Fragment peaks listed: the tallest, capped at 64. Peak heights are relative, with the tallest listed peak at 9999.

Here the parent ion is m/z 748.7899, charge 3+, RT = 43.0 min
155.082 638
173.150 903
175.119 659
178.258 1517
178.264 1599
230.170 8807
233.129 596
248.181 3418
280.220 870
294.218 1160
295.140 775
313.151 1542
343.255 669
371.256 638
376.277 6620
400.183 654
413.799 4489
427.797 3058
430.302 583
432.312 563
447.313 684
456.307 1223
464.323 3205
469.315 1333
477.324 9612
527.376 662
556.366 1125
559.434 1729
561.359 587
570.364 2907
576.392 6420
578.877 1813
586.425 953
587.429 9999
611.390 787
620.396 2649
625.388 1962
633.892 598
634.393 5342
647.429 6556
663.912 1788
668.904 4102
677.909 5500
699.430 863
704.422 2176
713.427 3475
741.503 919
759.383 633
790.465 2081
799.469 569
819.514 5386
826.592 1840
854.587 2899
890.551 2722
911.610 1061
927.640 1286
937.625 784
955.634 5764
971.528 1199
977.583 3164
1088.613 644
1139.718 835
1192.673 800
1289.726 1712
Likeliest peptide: (tmt)-K(tmt)PGLTPSQSAATAVTK(tmt)
Estimated confidence: 99%
Modifications: a TMT 6/10/11-plex tag on the N-terminus, a TMT 6/10/11-plex tag on K1 and a TMT 6/10/11-plex tag on K16 | Elemental formula: C91[13C]12H177N22[15N]3O29 | Calculated mass: 2243.3458 Da | Cleavages seen: 13 of 15 | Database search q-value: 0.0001 | Protein: CTTNBP2 N-terminal like (Cttnbp2nl, G3IKU2) | Taxon: Cricetulus griseus | Neutral mass: 2243.348 Da
Matched peaks: y1 (376.277) | y2 (477.324) | y3 (576.392) | y4 (647.429) | y6 (819.514) | y7 (890.551) | y8 (977.583) | y10 (1192.673) | y11 (1289.726) | b1 (587.429) | b1++ (294.218) | b3 (741.503) | b3++ (371.256) | b4 (854.587) | b4++ (427.797) | b5 (955.634) | b7 (1139.718) | b7++ (570.364) | b8++ (634.393) | b9++ (677.909) | b10++ (713.427) | b12++ (799.469) | y9-NH3 (1088.613) | b5-H2O (937.625) | b5-H2O++ (469.315) | b7-H2O++ (561.359) | b8-H2O++ (625.388) | b9-H2O++ (668.904) | b10-H2O++ (704.422) | b12-H2O++ (790.465) | a1 (559.434) | a4 (826.592) | a5 (927.640) | int(PG) (155.082) | int(PSQ-H2O) (295.140) | int(PSQ) (313.151) | int(PSQS) (400.183) | intact tag (230.170)

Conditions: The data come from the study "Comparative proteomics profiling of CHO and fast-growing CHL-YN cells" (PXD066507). Sample origin: Cricetulus griseus. The study compares the proteomes of antibody-producing Chinese hamster lung (CHL-YN) cells, antibody-producing CHO-K1 cells and Chinese hamster lung tissue. The aim is to find which features of the fast-growing CHL-YN host come from the tissue and which are unique to the cell line. Biological triplicates of each group were TMT10plex-labelled, pooled and fractionated into 24 fractions, so each run holds all groups. Sample conditions: tmt channels: CHO-K1-IgG cells, CHL-YN-IgG cells, lung tissue (triplicates); fraction: 24. Peptides were produced with trypsin as the protease. Mass spectrometer Orbitrap Fusion Lumos, fragmentation HCD.